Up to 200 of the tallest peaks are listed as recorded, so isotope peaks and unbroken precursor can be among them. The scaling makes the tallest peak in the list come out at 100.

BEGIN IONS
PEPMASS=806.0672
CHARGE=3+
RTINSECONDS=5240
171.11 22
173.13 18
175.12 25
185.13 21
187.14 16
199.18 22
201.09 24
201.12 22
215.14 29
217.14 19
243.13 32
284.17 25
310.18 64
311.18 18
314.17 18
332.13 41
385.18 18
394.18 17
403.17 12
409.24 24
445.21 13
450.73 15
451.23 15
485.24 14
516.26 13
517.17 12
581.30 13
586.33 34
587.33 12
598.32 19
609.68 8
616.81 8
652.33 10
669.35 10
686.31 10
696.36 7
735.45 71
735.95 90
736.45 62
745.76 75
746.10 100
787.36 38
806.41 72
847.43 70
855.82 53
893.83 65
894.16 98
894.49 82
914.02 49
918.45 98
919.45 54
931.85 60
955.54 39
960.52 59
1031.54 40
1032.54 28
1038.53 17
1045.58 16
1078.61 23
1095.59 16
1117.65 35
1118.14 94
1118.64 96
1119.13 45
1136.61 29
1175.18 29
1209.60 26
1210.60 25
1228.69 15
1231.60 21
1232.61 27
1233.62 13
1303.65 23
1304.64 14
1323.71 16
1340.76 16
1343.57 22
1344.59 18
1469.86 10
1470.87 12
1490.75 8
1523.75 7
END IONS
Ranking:
  LGAGDAIAEESVDDIISSEFIHK - probable
Chemical formula: C105H166N26O39
Mass error: -0.3 ppm
Cleavages seen: 9 of 22
From protein: Mitoguardin 1 (Miga1, Q4QQM5)
Position in protein: 213-235
Protein's organism: Mus musculus
Measured neutral mass: 2415.180 Da
Assigned peaks: y7 (847.43), y8 (960.52), y2 (284.17), y11 (1303.65), b2 (171.11), b14 (1343.57), b7 (598.32), b6 (485.24), y11 iso1 (1304.64), b8 (669.35), y11 2+ (652.33)

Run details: The biological source of the sample is Mus musculus. Recorded for this sample: material: nuclear extract; extract: GFP-trap immunoprecipitate. Digestion: trypsin. The instrument was Q Exactive HF-X, and the fragmentation method was HCD.